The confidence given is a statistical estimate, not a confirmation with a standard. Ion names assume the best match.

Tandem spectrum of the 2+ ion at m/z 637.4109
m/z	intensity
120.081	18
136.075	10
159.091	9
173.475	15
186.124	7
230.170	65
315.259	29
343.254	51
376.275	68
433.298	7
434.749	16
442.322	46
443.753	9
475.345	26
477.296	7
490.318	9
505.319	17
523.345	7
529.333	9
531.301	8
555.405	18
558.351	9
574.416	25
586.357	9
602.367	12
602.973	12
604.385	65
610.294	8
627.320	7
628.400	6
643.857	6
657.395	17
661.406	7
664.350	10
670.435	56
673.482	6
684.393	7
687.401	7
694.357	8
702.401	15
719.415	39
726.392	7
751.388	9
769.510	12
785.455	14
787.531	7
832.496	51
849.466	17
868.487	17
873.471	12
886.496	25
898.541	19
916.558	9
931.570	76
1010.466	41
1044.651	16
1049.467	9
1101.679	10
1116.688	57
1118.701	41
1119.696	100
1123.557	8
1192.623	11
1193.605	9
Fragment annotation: y1 +K(+229.16) = 376.275 | y2 +E = 505.319 | y3 +V = 604.385 | y4 +D = 719.415 | y5 +I = 832.496 | y6 +V = 931.570 | b1 +(+229.16)-I = 343.254 | b2 +V = 442.322 | b3 +I = 555.405 | b4 +D = 670.435 | b5 +V = 769.510 | b6 +E = 898.541 | a1 = 315.259 | precursor-18^2+ = 628.400 | whole tag = 230.170
Proposed peptides:
1. (+229.16)-IVIDVEK(+229.16): 0.99
Modifications: a TMT 6/10/11-plex tag on the N-terminus and a TMT 6/10/11-plex tag on K7
Calculated monoisotopic mass: 1272.8059 Da
Error: +1.1 ppm
Share of listed intensity explained: 45%
Bond coverage: 6 of 6
Precursor neutral mass: 1272.807 Da
Stretches of unproven order: none

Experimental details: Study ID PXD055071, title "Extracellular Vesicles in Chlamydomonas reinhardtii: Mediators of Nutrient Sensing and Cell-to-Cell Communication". Sample from Chlamydomonas reinhardtii. The study examines extracellular vesicles released by the green microalga Chlamydomonas reinhardtii at different growth stages and under nitrogen depletion. EV proteomes were compared across logarithmic growth, nitrogen depletion and plateau (stationary) stage cultures, each in triplicate. Cells grown in TAP or nitrogen-free TAP under continuous light at 25 °C; extracellular vesicles isolated from culture medium and proteins analysed by LC-MS/MS on an Orbitrap Fusion. Recorded for this sample: material: extracellular vesicles from culture medium. The peptides come from proteins digested with trypsin. Fragmentation: HCD; instrument: Orbitrap Fusion.